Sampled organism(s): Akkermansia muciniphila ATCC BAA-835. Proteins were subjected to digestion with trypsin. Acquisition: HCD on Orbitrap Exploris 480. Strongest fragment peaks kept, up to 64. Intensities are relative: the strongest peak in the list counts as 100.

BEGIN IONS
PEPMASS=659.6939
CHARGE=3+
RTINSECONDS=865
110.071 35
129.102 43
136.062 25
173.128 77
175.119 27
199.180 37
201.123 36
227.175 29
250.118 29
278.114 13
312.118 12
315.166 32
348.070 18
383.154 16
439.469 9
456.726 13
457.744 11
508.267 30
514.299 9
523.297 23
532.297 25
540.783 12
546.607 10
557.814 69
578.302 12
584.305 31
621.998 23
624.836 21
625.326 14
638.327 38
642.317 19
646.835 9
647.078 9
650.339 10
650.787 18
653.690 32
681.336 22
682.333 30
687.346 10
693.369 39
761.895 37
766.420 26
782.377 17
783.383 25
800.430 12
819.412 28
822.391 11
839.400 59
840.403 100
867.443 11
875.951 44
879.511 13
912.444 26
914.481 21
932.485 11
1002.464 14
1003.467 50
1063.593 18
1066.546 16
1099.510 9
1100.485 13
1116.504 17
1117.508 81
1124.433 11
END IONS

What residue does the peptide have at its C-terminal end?
Residue: arginine (R).

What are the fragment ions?
y1 175.119 | y4 523.297 | y5 638.327 | y6 766.420 | y7 879.511 | y9 1063.593 | y9++ 532.297 | y11++ 624.836 | y12++ 693.369 | y13++ 761.895 | y14++ 819.412 | y14+++ 546.607 | y15++ 875.951 | y15+++ 584.305 | y16++ 932.485 | y16+++ 621.998 | b2 227.175 | b8 914.481 | b8++ 457.744 | y15-NH3++ 867.443 | b10-H2O++ 540.783 | a2 199.180 | p-H2O+++ 653.690 | imm(H) 110.071

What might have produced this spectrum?
- LLLDHHANPSLKDKYGR	0.99
Likely also present: TVNYGTGSYQAR, charge 2, m/z 658.81; its peaks: b2 201.123 | b3 315.166 | y7 782.377 | y8 839.400 | y9 1002.464 | y10 1116.504